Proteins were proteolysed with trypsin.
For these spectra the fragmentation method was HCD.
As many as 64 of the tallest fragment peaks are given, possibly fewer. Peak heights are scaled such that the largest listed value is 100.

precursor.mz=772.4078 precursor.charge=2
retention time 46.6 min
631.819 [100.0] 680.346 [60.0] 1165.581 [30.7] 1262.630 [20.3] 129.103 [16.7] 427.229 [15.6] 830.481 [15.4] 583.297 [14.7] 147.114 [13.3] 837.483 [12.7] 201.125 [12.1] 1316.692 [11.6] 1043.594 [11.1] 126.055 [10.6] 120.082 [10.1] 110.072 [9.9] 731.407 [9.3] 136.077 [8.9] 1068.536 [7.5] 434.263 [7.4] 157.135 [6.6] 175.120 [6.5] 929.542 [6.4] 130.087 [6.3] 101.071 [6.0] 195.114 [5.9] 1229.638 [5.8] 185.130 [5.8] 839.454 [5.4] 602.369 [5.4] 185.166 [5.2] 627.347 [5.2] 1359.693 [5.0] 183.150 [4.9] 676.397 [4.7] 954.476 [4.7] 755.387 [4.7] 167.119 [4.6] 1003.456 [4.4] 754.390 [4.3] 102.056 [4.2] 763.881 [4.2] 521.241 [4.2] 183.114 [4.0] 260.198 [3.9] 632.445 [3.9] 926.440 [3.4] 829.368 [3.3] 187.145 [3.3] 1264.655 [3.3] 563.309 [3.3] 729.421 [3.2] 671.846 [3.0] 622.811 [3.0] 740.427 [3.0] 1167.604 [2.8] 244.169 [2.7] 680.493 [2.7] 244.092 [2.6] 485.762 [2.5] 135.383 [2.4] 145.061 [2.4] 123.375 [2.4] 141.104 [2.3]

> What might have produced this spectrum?
IAPPPNDYLESSLK
Est. probability: 99%

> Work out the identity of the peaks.
y1 +K: 147.114
y2 +L: 260.198
y4 +SS: 434.263
y5 +E: 563.309
y6 +L: 676.397
y7 +Y: 839.454
y8 +D: 954.476
y9 +N: 1068.536
y10 +P: 1165.581
y10^2: 583.297
y11 +P: 1262.630
y11^2: 631.819
y12 +P: 1359.693
y12^2: 680.346
b2 +IA: 185.130
y1-H2O: 129.103
y1-NH3: 130.087
y11-H2O^2: 622.811
b2-H2O: 167.119
a2: 157.135
internal-SL-H2O: 183.114
internal-PP: 195.114
internal-SL: 201.125
internal-PPPND: 521.241
imm. E: 102.056
imm. Y: 136.077

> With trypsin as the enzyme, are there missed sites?
No.